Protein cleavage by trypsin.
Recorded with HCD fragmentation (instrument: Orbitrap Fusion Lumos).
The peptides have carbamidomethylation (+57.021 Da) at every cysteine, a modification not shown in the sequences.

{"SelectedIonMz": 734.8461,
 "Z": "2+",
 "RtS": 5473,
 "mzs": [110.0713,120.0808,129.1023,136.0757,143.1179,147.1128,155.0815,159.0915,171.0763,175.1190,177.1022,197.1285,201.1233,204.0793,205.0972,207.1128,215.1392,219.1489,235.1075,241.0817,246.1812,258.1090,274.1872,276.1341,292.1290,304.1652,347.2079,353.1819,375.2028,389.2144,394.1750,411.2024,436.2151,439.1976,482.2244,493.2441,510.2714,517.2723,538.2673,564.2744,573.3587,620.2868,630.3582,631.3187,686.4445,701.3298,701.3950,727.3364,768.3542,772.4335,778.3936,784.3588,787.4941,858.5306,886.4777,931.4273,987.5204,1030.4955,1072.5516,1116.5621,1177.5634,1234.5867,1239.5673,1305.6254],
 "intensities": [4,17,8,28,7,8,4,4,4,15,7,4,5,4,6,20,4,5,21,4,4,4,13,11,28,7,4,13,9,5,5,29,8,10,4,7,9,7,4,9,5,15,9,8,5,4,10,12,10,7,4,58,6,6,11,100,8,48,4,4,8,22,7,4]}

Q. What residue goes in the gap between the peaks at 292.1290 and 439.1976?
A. The step is 147.0686; phenylalanine (F) has residue mass 147.0684 and matches it.

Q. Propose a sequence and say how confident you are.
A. YAGFVFGYQSSSR
Estimated confidence: 99%

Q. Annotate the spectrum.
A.
Imm-F 120.0808
Imm-Y 136.0757
y1 175.1190
GF-CO internal 177.1022
GF internal 205.0972
a2 207.1128
b2 235.1075
AGF internal 276.1341
b3 292.1290
GFV internal 304.1652
AGFV internal 375.2028
a4 411.2024
y4 436.2151
b4 439.1976
a5 510.2714
b5 538.2673
y5 564.2744
y6 727.3364
y7 784.3588
y8 931.4273
y9 1030.4955
y10 1177.5634
y11 1234.5867
y12 1305.6254

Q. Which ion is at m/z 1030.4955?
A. Identity of m/z 1030.4955: y9 - the last 9 residues (VFGYQSSSR), charge 1+.